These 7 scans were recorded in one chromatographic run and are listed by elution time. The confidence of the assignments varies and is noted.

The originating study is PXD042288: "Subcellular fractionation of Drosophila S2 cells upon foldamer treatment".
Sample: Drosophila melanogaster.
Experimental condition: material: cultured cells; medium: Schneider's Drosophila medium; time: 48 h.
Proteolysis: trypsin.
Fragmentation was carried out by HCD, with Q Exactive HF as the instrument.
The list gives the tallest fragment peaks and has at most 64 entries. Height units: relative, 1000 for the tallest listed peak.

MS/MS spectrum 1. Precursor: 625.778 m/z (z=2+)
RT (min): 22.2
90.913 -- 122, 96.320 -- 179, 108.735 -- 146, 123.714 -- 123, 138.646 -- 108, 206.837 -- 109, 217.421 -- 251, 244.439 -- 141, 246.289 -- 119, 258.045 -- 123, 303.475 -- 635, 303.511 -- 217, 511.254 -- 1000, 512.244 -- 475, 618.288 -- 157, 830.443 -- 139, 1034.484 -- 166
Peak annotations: 618.29 y6, 1034.48 y10
Sequence: SETSEVANGNDK (60%) or another sequence or form (40%)
Precursor neutral mass: 1249.541 Da

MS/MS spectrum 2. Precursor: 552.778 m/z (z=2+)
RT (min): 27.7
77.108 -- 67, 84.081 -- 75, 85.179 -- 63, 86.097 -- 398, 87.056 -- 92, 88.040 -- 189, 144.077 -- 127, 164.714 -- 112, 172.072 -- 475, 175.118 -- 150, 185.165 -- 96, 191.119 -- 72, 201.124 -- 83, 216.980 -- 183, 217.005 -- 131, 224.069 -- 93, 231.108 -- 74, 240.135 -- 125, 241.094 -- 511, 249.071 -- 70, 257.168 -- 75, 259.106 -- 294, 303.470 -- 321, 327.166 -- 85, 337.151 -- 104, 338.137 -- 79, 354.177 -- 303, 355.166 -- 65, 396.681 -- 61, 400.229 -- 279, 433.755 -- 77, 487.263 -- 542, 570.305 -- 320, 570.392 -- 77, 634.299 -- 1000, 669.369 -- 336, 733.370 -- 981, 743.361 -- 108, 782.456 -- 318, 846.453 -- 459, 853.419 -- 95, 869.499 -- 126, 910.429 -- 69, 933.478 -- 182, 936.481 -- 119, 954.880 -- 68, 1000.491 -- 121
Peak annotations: 175.12 y1, 400.23 y3, 487.26 y4, 634.30 y5, 733.37 y6, 846.45 y7, 933.48 y8, 172.07 b2, 259.11 b3, 570.31 y5-CH4SO, 669.37 y6-CH4SO, 782.46 y7-CH4SO, 241.09 b3-H2O, 354.18 b4-H2O, 355.17 b4-NH3, 87.06 a1, 144.08 a2, 231.11 a3, 201.12 int. SL, 86.10 immonium L/I
Sequence: NGSLVM[Oxidation]SPQR (99%)
Elemental formula: C44H77N15O16S; Precursor neutral mass: 1103.541 Da

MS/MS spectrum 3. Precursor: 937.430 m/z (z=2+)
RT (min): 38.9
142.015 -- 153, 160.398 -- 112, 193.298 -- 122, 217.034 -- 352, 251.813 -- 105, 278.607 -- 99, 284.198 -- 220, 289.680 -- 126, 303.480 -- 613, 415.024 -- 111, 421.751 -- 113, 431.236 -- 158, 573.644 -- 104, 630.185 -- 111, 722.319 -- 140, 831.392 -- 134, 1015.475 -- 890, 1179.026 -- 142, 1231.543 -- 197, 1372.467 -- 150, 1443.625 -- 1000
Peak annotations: 831.39 y7, 1015.48 y9, 1231.54 y11, 1443.63 y13, 722.32 y13++, 284.20 b3, 431.24 b4
Sequence: LLGM[Oxidation]PDSEPSPTEEEAR (90%)
Elemental formula: C77H124N20O32S; From protein: Partner of Inscuteable (pins, Q9NH88); Species: Drosophila melanogaster; Precursor neutral mass: 1872.845 Da

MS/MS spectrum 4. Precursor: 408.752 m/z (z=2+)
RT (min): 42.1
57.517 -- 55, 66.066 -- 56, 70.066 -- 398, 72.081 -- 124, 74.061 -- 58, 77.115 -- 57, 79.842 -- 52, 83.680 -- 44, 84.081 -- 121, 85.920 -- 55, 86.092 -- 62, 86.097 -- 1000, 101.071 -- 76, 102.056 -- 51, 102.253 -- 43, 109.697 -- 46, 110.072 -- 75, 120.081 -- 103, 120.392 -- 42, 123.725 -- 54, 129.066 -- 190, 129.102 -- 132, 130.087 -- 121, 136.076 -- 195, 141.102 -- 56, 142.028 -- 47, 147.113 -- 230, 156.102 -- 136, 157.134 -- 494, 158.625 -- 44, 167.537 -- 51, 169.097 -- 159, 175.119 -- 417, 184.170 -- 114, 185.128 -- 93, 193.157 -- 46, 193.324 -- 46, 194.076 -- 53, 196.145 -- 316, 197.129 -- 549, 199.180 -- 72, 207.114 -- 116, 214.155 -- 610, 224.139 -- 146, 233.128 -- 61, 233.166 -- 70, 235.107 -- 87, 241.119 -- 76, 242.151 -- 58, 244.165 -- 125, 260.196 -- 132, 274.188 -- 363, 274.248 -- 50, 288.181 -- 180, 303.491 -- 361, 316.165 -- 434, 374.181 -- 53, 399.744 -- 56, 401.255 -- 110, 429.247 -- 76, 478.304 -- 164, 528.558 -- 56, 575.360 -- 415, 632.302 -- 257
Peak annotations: 147.11 y1, 260.20 y2, 478.30 y4, 575.36 y5, 288.18 y5++, 242.15 b2, 129.10 y1-H2O, 130.09 y1-NH3, 224.14 b2-H2O, 101.07 a1, 214.16 a2, 399.74 precursor-H2O++, 316.17 int. PAF, 429.25 int. IPAF, 70.07 immonium P, 84.08 immonium K-NH3, 86.10 immonium L/I, 120.08 immonium F
Sequence: QIPAFIK (90%)
Elemental formula: C40H65N9O9; Precursor neutral mass: 815.489 Da

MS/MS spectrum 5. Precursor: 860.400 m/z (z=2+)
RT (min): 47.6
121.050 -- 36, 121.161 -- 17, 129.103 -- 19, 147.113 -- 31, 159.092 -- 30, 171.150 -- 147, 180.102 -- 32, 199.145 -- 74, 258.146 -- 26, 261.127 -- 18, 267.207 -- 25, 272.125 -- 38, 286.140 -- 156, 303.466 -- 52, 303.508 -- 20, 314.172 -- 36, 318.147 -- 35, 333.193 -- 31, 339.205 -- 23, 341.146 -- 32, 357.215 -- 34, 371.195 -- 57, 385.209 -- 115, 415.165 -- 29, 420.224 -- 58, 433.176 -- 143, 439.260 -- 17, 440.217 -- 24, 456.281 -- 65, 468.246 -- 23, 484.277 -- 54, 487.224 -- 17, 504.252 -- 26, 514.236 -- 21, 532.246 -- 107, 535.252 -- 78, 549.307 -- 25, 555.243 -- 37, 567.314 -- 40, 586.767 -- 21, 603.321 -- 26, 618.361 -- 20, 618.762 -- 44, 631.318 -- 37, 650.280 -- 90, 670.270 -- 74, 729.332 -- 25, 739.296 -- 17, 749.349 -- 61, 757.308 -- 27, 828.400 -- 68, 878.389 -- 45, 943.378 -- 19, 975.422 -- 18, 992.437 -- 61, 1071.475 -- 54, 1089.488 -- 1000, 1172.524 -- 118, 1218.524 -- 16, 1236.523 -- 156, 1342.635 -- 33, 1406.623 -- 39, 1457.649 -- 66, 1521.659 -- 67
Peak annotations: 147.11 y1, 333.19 y2, 420.22 y3, 535.25 y4, 650.28 y5, 749.35 y6, 878.39 y7, 992.44 y8, 1089.49 y9, 1236.52 y10, 618.76 y10++, 1406.62 y12, 1521.66 y13, 199.15 b2, 314.17 b3, 371.20 b4, 484.28 b5, 631.32 b6, 129.10 y1-H2O, 1071.48 y9-H2O, 1172.52 y10-CH4SO, 1218.52 y10-H2O, 586.77 y10-CH4SO++, 1342.64 y12-CH4SO, 1457.65 y13-CH4SO, 567.31 b6-CH4SO, 171.15 a2, 456.28 a5, 603.32 a6, 828.40 precursor-CH4SO++, 261.13 int. LM[Oxidation], 272.13 int. VDG, 286.14 int. DGL, 318.15 int. GLM[Oxidation], 341.15 int. PNE, 385.21 int. VDGL, 433.18 int. DGLM[Oxidation], 440.22 int. PNEV, 555.24 int. PNEVD, 670.27 int. PNEVDD, 159.09 immonium W
Sequence: VVDGLM[Oxidation]PNEVDDSWK (99%)
Elemental formula: C74H114N18O27S; From protein: Copia protein (GIP, P04146); Species: Drosophila melanogaster; Precursor neutral mass: 1718.785 Da

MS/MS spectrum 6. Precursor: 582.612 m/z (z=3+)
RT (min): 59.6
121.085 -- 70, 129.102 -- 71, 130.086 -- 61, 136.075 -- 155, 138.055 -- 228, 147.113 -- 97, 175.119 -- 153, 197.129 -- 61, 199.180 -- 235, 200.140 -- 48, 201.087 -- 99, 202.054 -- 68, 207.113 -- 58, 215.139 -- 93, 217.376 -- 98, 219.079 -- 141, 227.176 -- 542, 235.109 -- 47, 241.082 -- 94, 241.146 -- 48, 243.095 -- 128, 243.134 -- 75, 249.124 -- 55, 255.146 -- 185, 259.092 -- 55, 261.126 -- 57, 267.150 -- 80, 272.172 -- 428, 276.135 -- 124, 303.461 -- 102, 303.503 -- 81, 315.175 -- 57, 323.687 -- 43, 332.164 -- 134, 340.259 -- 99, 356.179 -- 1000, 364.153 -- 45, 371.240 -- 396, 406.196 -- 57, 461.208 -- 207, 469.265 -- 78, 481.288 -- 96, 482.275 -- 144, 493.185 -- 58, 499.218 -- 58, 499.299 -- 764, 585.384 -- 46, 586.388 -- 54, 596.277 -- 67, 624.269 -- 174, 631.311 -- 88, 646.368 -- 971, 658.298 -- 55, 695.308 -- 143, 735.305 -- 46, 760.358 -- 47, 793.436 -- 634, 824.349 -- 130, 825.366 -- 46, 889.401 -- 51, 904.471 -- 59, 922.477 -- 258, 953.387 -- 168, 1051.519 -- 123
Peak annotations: 175.12 y1, 272.17 y2, 371.24 y3, 499.30 y4, 646.37 y5, 323.69 y5++, 793.44 y6, 922.48 y7, 1051.52 y8, 219.08 b2, 332.16 b3, 461.21 b4, 624.27 b5, 695.31 b6, 824.35 b7, 953.39 b8, 255.15 y2-NH3, 481.29 y4-H2O, 482.28 y4-NH3, 315.18 y5-NH3++, 904.47 y7-H2O, 631.31 b6-CH4SO, 596.28 a5, 197.13 int. VP, 201.09 int. AE, 207.11 int. YA-CO, 215.14 int. LE-CO, 235.11 int. YA, 241.08 int. EE-H2O, 243.13 int. LE, 259.09 int. EE, 261.13 int. M[Oxidation]L, 276.14 int. FQ, 364.15 int. EYA, 406.20 int. LEY, 136.08 immonium Y
Sequence: AM[Oxidation]LEYAEEFFQVPR (99%)
Elemental formula: C80H116N18O24S; From protein: Fragile X messenger ribonucleoprotein 1 homolog (Fmr1, Q9NFU0); Species: Drosophila melanogaster; Precursor neutral mass: 1744.814 Da

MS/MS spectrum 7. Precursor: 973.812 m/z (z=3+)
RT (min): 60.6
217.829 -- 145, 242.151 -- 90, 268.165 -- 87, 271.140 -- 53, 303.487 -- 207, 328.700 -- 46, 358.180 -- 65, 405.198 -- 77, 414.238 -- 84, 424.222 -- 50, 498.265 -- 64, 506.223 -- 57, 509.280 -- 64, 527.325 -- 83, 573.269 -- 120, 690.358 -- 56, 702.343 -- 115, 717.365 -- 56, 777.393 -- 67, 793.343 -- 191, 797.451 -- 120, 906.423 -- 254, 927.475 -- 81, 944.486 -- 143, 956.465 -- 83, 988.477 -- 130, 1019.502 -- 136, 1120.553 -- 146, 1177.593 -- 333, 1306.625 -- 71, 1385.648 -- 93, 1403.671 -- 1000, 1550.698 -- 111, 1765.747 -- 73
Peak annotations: 405.20 y3, 793.34 y6, 906.42 y7, 1019.50 y8, 1120.55 y9, 1177.59 y10, 1306.63 y11, 1403.67 y12, 702.34 y12++, 1550.70 y13, 988.48 y17++, 414.24 b4, 527.33 b5, 797.45 b8, 944.49 b9, 1385.65 y12-H2O, 956.47 y17-CH4SO++, 268.17 b3-H2O, 927.48 b9-NH3, 242.15 int. LQ, 271.14 int. GNV, 358.18 int. M[+15.9949]PL, 573.27 int. PLSQM[+15.9949]
Sequence: ATLQIGNVM[+15.9949]PLSQM[+15.9949]PEGTIIC[+58.0055]NLEEK (90%)
Precursor neutral mass: 2918.414 Da